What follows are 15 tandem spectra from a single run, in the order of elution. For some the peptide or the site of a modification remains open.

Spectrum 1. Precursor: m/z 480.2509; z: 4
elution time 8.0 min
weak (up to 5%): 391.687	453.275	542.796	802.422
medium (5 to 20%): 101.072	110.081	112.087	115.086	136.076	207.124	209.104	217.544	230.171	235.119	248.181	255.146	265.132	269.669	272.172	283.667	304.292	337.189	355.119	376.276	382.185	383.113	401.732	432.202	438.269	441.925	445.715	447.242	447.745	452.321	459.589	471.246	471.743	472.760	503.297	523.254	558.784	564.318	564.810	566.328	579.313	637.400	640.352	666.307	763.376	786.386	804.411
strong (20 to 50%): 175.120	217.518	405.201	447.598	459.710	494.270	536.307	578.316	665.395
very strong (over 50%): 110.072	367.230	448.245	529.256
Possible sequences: {"(tmt)-HAQVHAGGPAPHPC(cam)PR": "99%"}
Share of listed intensity explained: 55%
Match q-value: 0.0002
Peak assignments:
* 101.072 = immonium Q
* 110.072 = immonium H
* 112.087 = immonium R-NH3
* 175.120 = y1
* 207.124 = PH-CO internal
* 209.104 = HA internal
* 230.171 = tag ion
* 235.119 = PH internal
* 255.146 = y2-NH3
* 265.132 = y4 2+
* 272.172 = y2
* 283.667 = b3 2+
* 367.230 = b1
* 382.185 = y6 2+
* 401.732 = b5 2+
* 432.202 = y3
* 438.269 = b2
* 494.270 = b8 2+
* 523.254 = y10 2+
* 529.256 = y4
* 542.796 = b9 2+
* 566.328 = b3
* 578.316 = b10 2+
* 637.400 = a4
* 665.395 = b4
* 666.307 = y5
* 763.376 = y6

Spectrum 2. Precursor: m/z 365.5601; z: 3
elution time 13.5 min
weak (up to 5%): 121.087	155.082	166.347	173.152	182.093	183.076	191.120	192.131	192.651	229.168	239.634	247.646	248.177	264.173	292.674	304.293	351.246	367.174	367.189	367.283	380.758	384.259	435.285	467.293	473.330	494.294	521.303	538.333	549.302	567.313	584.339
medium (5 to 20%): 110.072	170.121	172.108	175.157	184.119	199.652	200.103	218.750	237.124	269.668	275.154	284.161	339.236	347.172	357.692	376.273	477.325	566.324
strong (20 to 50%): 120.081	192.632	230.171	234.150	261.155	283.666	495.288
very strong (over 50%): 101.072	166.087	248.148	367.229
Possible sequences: unidentified

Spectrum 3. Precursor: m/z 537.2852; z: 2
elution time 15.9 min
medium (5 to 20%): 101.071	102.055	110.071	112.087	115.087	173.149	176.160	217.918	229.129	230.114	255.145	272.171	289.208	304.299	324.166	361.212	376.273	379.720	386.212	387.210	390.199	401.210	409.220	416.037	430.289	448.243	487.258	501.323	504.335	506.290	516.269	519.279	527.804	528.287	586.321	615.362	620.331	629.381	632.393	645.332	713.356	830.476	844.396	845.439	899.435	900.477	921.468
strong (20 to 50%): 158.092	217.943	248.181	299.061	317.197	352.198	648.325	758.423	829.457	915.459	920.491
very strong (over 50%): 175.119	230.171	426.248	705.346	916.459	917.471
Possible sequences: {"(tmt)-MSAEGPPR": "99%"}
Share of listed intensity explained: 41%
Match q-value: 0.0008
Peak assignments:
* 102.055 = immonium E
* 112.087 = immonium R-NH3
* 158.092 = y1-NH3
* 175.119 = y1
* 230.171 = tag ion
* 255.145 = y2-NH3
* 272.171 = y2
* 352.198 = y3-NH3
* 361.212 = b1
* 409.220 = y4-NH3
* 426.248 = y4
* 448.243 = b2
* 519.279 = b3
* 620.331 = a4
* 648.325 = b4
* 705.346 = b5
* 713.356 = y7

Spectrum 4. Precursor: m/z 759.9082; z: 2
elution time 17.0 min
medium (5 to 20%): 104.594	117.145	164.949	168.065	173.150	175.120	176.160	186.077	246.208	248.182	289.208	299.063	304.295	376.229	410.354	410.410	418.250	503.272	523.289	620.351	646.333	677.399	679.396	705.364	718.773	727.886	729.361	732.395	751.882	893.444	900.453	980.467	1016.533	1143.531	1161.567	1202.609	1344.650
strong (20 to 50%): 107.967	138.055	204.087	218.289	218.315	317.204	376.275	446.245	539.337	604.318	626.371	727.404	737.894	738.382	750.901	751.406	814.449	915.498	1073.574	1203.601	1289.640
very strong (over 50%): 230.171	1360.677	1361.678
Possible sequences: {"(tmt)-SEGTTSTSYK(tmt)": "99%"}
Share of listed intensity explained: 44%
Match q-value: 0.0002
Peak assignments:
* 230.171 = tag ion
* 289.208 = a1
* 317.204 = b1
* 376.275 = y1
* 418.250 = a2
* 446.245 = b2
* 503.272 = b3
* 539.337 = y2
* 604.318 = b4
* 626.371 = y3
* 705.364 = b5
* 750.901 = prec-H2O 2+
* 751.406 = prec-NH3 2+
* 814.449 = y5
* 893.444 = b7
* 915.498 = y6
* 980.467 = b8
* 1016.533 = y7
* 1073.574 = y8
* 1143.531 = b9
* 1202.609 = y9

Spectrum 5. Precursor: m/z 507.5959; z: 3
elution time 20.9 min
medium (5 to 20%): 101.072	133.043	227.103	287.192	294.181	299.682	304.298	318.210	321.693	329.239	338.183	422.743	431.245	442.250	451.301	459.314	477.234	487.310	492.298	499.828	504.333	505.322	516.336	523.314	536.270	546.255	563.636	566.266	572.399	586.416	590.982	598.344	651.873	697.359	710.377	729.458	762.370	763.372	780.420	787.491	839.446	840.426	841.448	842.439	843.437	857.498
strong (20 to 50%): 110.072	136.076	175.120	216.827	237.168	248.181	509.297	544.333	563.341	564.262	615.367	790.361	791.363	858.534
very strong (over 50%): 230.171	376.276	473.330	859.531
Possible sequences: {"(tmt)-VYAM(ox)C(cam)QM(ox)K(tmt)": "90%"}
Share of listed intensity explained: 25%
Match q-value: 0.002
Peak assignments:
* 101.072 = immonium Q
* 133.043 = immonium C(cam)
* 136.076 = immonium Y
* 230.171 = tag ion
* 329.239 = b1
* 376.276 = y1
* 459.314 = y2-CH4SO
* 523.314 = y2
* 563.341 = b3
* 710.377 = b4

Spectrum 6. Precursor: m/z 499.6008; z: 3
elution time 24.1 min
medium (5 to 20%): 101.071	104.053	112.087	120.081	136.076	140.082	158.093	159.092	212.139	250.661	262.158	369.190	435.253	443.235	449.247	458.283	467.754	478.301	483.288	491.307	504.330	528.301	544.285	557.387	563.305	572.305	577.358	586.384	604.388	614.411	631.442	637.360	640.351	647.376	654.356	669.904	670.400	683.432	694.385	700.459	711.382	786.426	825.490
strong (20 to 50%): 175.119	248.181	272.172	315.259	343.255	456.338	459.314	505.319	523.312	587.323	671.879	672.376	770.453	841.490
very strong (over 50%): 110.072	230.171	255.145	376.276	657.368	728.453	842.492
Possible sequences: {"(tmt)-VEEAQGMM(ox)K(tmt)": "90%"}
Share of listed intensity explained: 25%
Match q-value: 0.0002
Peak assignments:
* 101.071 = immonium Q
* 104.053 = immonium M
* 230.171 = tag ion
* 262.158 = y2 2+
* 376.276 = y1
* 458.283 = b2
* 459.314 = y2-CH4SO
* 523.312 = y2
* 587.323 = b3
* 640.351 = b4-H2O
* 647.376 = y4-CH4SO
* 654.356 = y3
* 711.382 = y4
* 786.426 = b5
Looks chimeric with: (tmt)-ILTGNPR, 2+, precursor 500.31. Ions: y1 175.119, y2 272.172, y4 443.235, b2 456.338, y5 544.285, b3 557.387, b4 614.411, y6 657.368, b5 728.453

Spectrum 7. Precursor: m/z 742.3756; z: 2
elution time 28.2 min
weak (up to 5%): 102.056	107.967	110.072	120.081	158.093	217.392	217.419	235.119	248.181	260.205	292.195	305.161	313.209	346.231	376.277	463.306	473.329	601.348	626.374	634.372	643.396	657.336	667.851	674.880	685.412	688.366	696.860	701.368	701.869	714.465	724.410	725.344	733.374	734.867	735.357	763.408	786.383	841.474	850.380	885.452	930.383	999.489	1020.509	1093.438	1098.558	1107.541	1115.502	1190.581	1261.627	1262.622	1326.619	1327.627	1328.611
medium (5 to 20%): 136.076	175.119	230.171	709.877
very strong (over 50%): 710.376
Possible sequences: {"(tmt)-M(ox)SQEEVNVFR": "90%"}
Share of listed intensity explained: 66%
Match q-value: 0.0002
Peak assignments:
* 102.056 = immonium E
* 120.081 = immonium F
* 158.093 = y1-NH3
* 175.119 = y1
* 230.171 = tag ion
* 305.161 = y2-NH3
* 634.372 = y5
* 657.336 = b4-CH4SO
* 710.376 = prec-CH4SO 2+
* 733.374 = prec-H2O 2+
* 763.408 = y6
* 786.383 = b5-CH4SO
* 850.380 = b5
* 885.452 = b6-CH4SO
* 999.489 = b7-CH4SO
* 1020.509 = y8
* 1098.558 = b8-CH4SO
* 1107.541 = y9

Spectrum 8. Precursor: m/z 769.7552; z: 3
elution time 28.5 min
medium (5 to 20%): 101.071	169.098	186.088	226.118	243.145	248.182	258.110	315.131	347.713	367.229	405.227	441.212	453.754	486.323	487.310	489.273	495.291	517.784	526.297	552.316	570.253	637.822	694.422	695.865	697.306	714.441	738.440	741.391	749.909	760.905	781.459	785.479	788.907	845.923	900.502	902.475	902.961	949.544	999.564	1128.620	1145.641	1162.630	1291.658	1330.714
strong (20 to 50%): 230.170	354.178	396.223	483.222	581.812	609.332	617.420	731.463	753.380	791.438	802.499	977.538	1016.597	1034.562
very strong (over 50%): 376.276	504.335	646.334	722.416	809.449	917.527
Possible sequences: {"(tmt)-HGAGGISPAGQEVDANLQK(tmt)": "99%"}
Share of listed intensity explained: 92%
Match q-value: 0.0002
Peak assignments:
* 101.071 = immonium Q
* 169.098 = PA internal
* 186.088 = GQ internal
* 226.118 = PAG internal
* 230.170 = tag ion
* 258.110 = QE internal
* 315.131 = GQE internal
* 354.178 = PAGQ internal
* 367.229 = b1
* 376.276 = y1
* 396.223 = b7-H2O 2+
* 405.227 = b7 2+
* 453.754 = b8 2+
* 483.222 = PAGQE internal
* 486.323 = y2-H2O
* 487.310 = y2-NH3
* 489.273 = b9 2+
* 495.291 = b3
* 504.335 = y2
* 517.784 = b10 2+
* 552.316 = b4
* 581.812 = b11 2+
* 609.332 = b5
* 617.420 = y3
* 637.822 = b12-NH3 2+
* 646.334 = b12 2+
* 694.422 = a6
* 695.865 = b13 2+
* 714.441 = y4-NH3
* 722.416 = b6
* 731.463 = y4
* 741.391 = y12-NH3 2+
* 749.909 = y12 2+
* 753.380 = b14 2+
* 781.459 = a7
* 785.479 = y5-NH3
* 788.907 = b15 2+
* 791.438 = b7-H2O
* 802.499 = y5
* 809.449 = b7
* 845.923 = b16 2+
* 900.502 = y6-NH3
* 917.527 = y6
* 949.544 = a9
* 977.538 = b9
* 999.564 = y7-NH3
* 1016.597 = y7
* 1034.562 = b10
* 1128.620 = y8-NH3
* 1145.641 = y8
* 1162.630 = b11
* 1291.658 = b12
* 1330.714 = y10

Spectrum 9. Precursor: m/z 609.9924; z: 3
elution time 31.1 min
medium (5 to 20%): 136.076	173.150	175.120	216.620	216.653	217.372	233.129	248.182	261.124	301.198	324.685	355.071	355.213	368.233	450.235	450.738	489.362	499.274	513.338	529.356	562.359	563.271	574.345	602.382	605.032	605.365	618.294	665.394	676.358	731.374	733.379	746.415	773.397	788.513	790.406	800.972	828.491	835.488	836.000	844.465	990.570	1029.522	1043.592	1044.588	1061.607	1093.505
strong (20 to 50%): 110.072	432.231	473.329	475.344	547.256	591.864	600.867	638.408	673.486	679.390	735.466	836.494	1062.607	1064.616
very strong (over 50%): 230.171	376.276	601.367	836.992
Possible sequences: {"(tmt)-AM(ox)DIGGTSDPYVK(tmt)": "99%"}
Share of listed intensity explained: 30%
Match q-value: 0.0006
Peak assignments:
* 136.076 = immonium Y
* 230.171 = tag ion
* 368.233 = y4 2+
* 376.276 = y1
* 475.344 = y2
* 499.274 = b3-CH4SO
* 563.271 = b3
* 638.408 = y3
* 676.358 = b4
* 733.379 = b5
* 735.466 = y4
* 790.406 = b6
* 1093.505 = b9

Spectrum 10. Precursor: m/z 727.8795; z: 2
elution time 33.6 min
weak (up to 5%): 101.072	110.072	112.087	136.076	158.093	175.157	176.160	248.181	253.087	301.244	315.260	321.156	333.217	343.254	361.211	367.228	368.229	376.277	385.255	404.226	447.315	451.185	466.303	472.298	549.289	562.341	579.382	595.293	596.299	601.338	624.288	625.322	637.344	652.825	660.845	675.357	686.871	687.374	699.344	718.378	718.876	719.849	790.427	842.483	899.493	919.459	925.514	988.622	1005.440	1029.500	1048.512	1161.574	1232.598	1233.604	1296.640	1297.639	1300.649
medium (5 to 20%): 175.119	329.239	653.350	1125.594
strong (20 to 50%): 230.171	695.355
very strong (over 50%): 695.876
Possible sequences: {"(tmt)-LEEQLM(ox)QYR": "90%"}
Share of listed intensity explained: 49%
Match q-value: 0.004
Peak assignments:
* 101.072 = immonium Q
* 112.087 = immonium R-NH3
* 136.076 = immonium Y
* 158.093 = y1-NH3
* 175.119 = y1
* 230.171 = tag ion
* 315.260 = a1
* 321.156 = y2-NH3
* 343.254 = b1
* 472.298 = b2
* 601.338 = b3
* 695.876 = prec-CH4SO 2+
* 718.876 = prec-H2O 2+
* 790.427 = y6-CH4SO
* 842.483 = b5
* 919.459 = y7-CH4SO
* 1048.512 = y8-CH4SO

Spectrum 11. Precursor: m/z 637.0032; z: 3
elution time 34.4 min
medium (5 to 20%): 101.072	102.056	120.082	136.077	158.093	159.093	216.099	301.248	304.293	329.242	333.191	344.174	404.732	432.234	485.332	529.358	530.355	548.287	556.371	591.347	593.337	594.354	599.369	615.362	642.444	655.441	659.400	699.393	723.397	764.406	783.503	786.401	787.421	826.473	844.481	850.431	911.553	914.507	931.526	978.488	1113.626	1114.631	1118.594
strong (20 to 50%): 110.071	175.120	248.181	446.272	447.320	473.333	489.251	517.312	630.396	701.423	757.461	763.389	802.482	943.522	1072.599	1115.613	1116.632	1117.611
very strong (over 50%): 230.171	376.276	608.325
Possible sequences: {"(tmt)-M(ox)ITGDSQETAIAIASR": "99%"}
Share of listed intensity explained: 33%
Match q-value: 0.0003
Peak assignments:
* 101.072 = immonium Q
* 102.056 = immonium E
* 158.093 = y1-NH3
* 175.120 = y1
* 230.171 = tag ion
* 333.191 = y3
* 446.272 = y4
* 517.312 = y5
* 591.347 = b3
* 630.396 = y6
* 699.393 = b5-CH4SO
* 701.423 = y7
* 763.389 = b5
* 802.482 = y8
* 850.431 = b6
* 914.507 = y9-NH3
* 931.526 = y9
* 978.488 = b7
Looks chimeric with: (tmt)-VGVAVQQWR, 2+, precursor 636.38. Ions: b3 485.332, b4 556.371, b5 655.441, y6 787.421, b7 911.553

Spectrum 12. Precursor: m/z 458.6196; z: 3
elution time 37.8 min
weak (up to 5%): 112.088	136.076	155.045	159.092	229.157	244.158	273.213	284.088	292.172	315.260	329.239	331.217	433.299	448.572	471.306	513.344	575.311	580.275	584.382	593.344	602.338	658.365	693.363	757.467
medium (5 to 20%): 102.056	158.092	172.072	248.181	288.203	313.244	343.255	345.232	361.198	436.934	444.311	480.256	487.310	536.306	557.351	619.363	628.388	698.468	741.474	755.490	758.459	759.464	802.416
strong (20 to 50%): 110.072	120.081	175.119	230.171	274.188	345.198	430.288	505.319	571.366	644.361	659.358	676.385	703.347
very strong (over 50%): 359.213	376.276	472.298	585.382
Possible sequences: {"(tmt)-ELLIGNEK(tmt)": "99%"}
Share of listed intensity explained: 49%
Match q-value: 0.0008
Peak assignments:
* 102.056 = immonium E
* 172.072 = GN internal
* 230.171 = tag ion
* 244.158 = y2-H2O 2+
* 331.217 = a1
* 359.213 = b1
* 376.276 = y1
* 472.298 = b2
* 487.310 = y2-H2O
* 505.319 = y2
* 585.382 = b3
* 602.338 = y3-NH3
* 619.363 = y3
* 659.358 = y4-NH3
* 676.385 = y4
* 698.468 = b4
* 755.490 = b5

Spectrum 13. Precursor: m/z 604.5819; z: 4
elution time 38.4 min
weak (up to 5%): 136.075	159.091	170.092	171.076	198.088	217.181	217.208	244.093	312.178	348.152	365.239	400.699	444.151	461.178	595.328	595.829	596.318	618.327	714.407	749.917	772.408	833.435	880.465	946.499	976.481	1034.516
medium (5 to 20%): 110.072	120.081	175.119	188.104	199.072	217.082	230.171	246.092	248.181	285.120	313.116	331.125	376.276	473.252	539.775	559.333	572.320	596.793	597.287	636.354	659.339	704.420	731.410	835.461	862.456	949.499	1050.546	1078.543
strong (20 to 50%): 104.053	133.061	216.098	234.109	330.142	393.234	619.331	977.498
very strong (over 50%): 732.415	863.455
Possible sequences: {"(tmt)-NEWIQFNHPYVEK(tmt)PR": "90%"}
Share of listed intensity explained: 11%
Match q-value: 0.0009
Peak assignments:
* 110.072 = immonium H
* 120.081 = immonium F
* 136.075 = immonium Y
* 159.091 = immonium W
* 175.119 = y1
* 230.171 = tag ion
* 473.252 = b2
* 559.333 = y7 2+
* 659.339 = b3
* 749.917 = y10-NH3 2+
* 772.408 = b4

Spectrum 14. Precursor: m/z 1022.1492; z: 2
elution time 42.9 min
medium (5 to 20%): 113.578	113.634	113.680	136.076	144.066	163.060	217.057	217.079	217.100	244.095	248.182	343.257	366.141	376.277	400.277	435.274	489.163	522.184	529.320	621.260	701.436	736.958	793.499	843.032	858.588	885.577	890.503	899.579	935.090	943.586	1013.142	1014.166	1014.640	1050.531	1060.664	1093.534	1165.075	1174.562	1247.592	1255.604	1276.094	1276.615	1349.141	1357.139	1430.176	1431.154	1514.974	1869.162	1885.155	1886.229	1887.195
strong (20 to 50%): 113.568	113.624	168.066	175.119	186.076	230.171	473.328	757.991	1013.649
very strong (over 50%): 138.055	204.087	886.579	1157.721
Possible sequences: {"(tmt)-GLEK(tmt)PPHLAALVLAR": "99%"}
Share of listed intensity explained: 32%
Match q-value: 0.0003
Peak assignments:
* 175.119 = y1
* 230.171 = tag ion
* 400.277 = b2
* 529.320 = b3
* 701.436 = b9 2+
* 736.958 = b10 2+
* 757.991 = y12 2+
* 793.499 = b11 2+
* 843.032 = b12 2+
* 858.588 = a4
* 886.579 = b4
* 899.579 = b13 2+
* 935.090 = b14 2+
* 1013.142 = prec-H2O 2+
* 1060.664 = y10
* 1157.721 = y11
* 1514.974 = y12
* 1869.162 = b14

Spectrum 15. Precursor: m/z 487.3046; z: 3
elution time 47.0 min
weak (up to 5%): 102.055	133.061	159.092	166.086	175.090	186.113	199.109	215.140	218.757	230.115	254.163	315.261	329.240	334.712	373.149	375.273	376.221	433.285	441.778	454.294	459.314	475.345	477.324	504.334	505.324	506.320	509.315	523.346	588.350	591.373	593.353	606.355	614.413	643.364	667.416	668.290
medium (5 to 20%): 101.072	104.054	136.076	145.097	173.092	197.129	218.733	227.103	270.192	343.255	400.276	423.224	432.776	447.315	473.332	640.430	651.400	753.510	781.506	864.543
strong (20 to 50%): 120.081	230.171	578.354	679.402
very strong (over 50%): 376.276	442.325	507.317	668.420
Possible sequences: {"(tmt)-IVPEITAMK(tmt)": "99%"}
Share of listed intensity explained: 69%
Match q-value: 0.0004
Peak assignments:
* 102.055 = immonium E
* 104.054 = immonium M
* 145.097 = TA-CO internal
* 173.092 = TA internal
* 197.129 = VP internal
* 199.109 = PE-CO internal
* 215.140 = IT internal
* 227.103 = PE internal
* 230.171 = tag ion
* 254.163 = y2 2+
* 315.261 = a1
* 343.255 = b1
* 376.276 = y1
* 442.325 = b2
* 507.317 = y2
* 578.354 = y3
* 668.420 = b4
* 679.402 = y4
* 753.510 = a5
* 781.506 = b5
* 864.543 = b6-H2O

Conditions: Species of origin: Rattus norvegicus. Experimental condition: material: adenohypophysis; multiplexed conditions: negative control and GnRH (gonadorelin) treated. Enzymatic digestion was performed using trypsin. Fragmentation was carried out by HCD, with Q Exactive HF as the instrument.